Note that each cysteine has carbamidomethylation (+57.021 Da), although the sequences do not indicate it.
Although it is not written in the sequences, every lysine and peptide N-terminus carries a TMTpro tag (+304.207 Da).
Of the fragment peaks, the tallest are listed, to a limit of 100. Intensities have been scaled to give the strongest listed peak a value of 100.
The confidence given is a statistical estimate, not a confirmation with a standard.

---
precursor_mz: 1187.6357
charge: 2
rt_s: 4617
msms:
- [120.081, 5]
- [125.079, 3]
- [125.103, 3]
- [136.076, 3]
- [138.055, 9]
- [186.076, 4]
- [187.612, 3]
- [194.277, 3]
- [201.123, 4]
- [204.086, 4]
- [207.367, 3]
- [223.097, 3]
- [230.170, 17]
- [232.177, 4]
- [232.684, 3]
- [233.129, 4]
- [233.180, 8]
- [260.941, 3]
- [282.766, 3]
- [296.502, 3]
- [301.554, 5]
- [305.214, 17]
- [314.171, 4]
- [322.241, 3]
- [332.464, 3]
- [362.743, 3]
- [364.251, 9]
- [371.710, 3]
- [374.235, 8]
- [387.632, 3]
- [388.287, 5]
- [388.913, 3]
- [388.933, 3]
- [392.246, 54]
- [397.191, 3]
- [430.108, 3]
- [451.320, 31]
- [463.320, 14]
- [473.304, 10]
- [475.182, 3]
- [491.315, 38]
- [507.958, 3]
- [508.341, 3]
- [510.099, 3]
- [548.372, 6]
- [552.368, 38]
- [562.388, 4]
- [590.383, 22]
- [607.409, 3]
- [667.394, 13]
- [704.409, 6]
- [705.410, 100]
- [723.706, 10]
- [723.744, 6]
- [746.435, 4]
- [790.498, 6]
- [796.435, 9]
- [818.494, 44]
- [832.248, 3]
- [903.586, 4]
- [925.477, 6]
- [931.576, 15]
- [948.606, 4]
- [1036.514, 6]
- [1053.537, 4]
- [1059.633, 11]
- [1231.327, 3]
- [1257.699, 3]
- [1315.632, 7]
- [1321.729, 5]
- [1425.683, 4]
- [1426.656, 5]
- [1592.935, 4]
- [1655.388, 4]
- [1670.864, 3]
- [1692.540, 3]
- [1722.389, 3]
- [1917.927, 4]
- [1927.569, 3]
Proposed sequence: SVVDLIQFDQEEDTK (99%)
Calculated monoisotopic mass: 2373.2561 Da | Matched intensity: 69% | Bond coverage: 13 of 14 | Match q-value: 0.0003 | Source protein: Ufm1-specific protease 2 (Ufsp2, Q5XIB4) | Location: 75-89 | Protein's organism: Rattus norvegicus | Neutral mass: 2373.257 Da | Residues the ladder does not order: F8-D9
Peaks accounted for:
| m/z | ion |
|---|---|
| 120.081 | immonium F |
| 305.214 | whole tag |
| 314.171 | internal VVD |
| 364.251 | a(1) |
| 392.246 | b(1) |
| 451.320 | y(1) |
| 463.320 | a(2) |
| 473.304 | b(2)-18 |
| 491.315 | b(2) |
| 552.368 | y(2) |
| 562.388 | a(3) |
| 590.383 | b(3) |
| 667.394 | y(3) |
| 705.410 | b(4) |
| 790.498 | a(5) |
| 796.435 | y(4) |
| 818.494 | b(5) |
| 903.586 | a(6) |
| 925.477 | y(5) |
| 931.576 | b(6) |
| 1036.514 | y(6)-17 |
| 1053.537 | y(6) |
| 1059.633 | b(7) |
| 1315.632 | y(8) |
| 1321.729 | b(9) |
| 1425.683 | y(9)-18 |
| 1426.656 | y(9)-17 |

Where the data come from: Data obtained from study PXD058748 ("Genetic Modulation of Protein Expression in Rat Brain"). Source organism: Rattus norvegicus. Recorded for this sample: material: whole brain. Cleavage enzyme: trypsin. Instrument: Orbitrap Fusion; fragmentation: HCD.